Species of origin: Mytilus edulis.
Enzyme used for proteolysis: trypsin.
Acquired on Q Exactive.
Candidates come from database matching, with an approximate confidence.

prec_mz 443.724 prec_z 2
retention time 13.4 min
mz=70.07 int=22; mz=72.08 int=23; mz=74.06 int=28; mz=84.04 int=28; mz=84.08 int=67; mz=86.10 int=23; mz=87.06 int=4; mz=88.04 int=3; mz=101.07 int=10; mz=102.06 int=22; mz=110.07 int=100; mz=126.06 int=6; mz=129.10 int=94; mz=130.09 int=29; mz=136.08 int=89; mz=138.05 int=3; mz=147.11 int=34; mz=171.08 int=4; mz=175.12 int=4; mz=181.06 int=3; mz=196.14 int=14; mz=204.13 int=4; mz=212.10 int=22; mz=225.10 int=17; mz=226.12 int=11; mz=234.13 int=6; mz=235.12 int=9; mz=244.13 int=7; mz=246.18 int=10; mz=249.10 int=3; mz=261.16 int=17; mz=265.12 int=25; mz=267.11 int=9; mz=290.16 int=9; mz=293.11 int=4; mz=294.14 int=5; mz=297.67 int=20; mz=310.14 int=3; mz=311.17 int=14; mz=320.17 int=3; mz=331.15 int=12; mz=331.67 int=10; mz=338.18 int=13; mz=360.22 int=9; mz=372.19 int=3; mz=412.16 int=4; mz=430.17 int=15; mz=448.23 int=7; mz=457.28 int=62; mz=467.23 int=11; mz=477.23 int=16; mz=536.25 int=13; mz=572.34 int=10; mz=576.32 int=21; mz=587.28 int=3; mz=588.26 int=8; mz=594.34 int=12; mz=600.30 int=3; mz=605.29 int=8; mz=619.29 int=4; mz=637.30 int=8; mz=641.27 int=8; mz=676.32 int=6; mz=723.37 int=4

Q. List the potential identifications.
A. YEHPNVK, 99%

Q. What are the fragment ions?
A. 70.07 immonium P | 72.08 immonium V | 84.04 immonium E-H2O | 84.08 immonium K-NH3 | 87.06 immonium N | 102.06 immonium E | 110.07 immonium H | 129.10 y1-H2O | 130.09 y1-NH3 | 136.08 immonium Y | 147.11 y1 | 212.10 int PN | 235.12 int HP | 246.18 y2 | 249.10 int EH-H2O | 265.12 a2 | 267.11 int EH | 293.11 b2 | 297.67 y5^2 | 311.17 int PNV | 360.22 y3 | 412.16 b3-H2O | 430.17 b3 | 448.23 int HPNV | 457.28 y4 | 594.34 y5 | 641.27 b5 | 723.37 y6

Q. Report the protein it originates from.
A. NAD(P)H oxidase (H2O2-forming) (MEDL_7909, A0A8S3QDP3), residues 1526 to 1532.